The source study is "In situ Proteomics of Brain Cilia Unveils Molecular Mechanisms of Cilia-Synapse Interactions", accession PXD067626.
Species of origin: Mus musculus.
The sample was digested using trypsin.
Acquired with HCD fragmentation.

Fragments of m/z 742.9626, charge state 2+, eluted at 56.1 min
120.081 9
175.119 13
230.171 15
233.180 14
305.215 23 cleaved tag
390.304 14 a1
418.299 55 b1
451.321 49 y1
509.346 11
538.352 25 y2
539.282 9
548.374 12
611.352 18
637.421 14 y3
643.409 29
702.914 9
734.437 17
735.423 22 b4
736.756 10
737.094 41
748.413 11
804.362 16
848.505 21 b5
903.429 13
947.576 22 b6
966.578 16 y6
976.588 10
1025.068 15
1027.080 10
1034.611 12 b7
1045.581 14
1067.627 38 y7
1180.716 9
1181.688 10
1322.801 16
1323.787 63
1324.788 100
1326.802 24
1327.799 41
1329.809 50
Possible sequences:
- (+304.21)-ITSELVSK(+304.21) (confidence 0.85)
- (+304.21)-LTDTLVSK(+304.21) (confidence 0.15)
More than one peptide fits the precursor and some of the fragments.
Theoretical neutral mass: 1483.9107 Da | Mass error: -0.0 ppm | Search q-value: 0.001 | Residues whose order the peaks leave open: S3-E4